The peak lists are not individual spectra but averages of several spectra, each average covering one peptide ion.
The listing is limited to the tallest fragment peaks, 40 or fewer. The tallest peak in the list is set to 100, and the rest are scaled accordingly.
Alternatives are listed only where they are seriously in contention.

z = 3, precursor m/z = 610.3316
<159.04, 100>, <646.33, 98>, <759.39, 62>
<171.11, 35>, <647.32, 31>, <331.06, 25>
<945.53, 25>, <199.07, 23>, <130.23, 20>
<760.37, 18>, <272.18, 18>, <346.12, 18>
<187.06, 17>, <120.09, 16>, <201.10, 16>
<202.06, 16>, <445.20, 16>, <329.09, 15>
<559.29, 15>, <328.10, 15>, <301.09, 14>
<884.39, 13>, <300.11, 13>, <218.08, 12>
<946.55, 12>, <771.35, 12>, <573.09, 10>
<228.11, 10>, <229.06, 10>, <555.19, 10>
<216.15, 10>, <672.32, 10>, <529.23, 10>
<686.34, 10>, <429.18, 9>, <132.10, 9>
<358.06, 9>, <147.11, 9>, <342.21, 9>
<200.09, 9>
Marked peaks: y1 (147.11) | y2 (218.08) | y3 (346.12) | y4 (445.20) | y5 (559.29) | y6 (646.33) | y7 (759.39) | y8 (945.53) | b2 (199.07) | b5 (529.23) | b7 (771.35) | b8 (884.39) | y2-NH3 (201.10) | y3-H2O (328.10) | y3-NH3 (329.09) | a2 (171.11) | immonium W (159.04) | y6 isotope (647.32) | y7 isotope (760.37) | y8 isotope (946.55)
Possible identities:
  VVSQDLELWISNVQAK: confident, 99%
Molecular formula: C82H133N21O26
Calculated mass: 1827.9731 Da
Intensity explained: 69%
Order taken from the database: S3-D5, L6-E7

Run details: Organism of origin: Zea mays. The spectra were recorded with HCD fragmentation. The fragment scans are low resolution (about ±0.5 m/z).